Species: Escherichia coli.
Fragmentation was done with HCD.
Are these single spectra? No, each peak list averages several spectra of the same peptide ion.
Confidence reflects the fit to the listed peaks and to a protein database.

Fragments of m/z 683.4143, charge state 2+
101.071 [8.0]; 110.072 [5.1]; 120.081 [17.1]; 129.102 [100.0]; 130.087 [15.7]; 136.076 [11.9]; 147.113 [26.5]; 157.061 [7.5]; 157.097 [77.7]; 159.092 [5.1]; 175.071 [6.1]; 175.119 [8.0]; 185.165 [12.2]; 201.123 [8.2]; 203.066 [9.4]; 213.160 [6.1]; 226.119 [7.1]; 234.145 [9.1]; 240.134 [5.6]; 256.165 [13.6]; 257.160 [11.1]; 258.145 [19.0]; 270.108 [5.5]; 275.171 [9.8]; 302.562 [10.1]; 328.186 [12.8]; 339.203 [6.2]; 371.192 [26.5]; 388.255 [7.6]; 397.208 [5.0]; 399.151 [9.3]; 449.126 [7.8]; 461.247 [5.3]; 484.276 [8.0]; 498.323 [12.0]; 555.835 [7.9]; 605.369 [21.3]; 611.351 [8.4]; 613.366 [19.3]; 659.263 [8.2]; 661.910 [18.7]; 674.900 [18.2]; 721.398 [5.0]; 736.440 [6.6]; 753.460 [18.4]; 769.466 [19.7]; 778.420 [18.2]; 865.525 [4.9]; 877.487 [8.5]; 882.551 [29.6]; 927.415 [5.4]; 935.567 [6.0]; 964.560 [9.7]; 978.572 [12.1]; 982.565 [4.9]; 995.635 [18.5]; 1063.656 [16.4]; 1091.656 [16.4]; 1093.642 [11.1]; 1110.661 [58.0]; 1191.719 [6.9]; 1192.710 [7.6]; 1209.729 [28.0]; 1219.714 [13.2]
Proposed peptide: (+43.01)-IVDLLRPQLQK
ID confidence: 99%
PTMs: carbamylation on the N-terminus
Formula: C61H108N18O17
Intensity explained: 74%
Source protein: Iron uptake system component EfeO (efeO, P0AB24)
Fragment matches:
  147.11 y1
  275.17 y2
  388.26 y3
  613.37 y5
  769.47 y6
  882.55 y7
  995.64 y8
  498.32 y8++
  1110.66 y9
  555.84 y9++
  1209.73 y10
  605.37 y10++
  157.10 b1
  256.17 b2
  371.19 b3
  484.28 b4
  753.46 b6
  978.57 b8
  1091.66 b9
  1219.71 b10
  130.09 y1-NH3
  257.16 y2-H2O
  258.15 y2-NH3
  865.53 y7-NH3
  1093.64 y9-NH3
  1191.72 y10-H2O
  1192.71 y10-NH3
  736.44 b6-NH3
  129.10 a1
  1063.66 a9
  674.90 precursor-NH3++
  226.12 internal PQ
  328.19 internal VDL
  339.20 internal PQL
  101.07 Imm-Q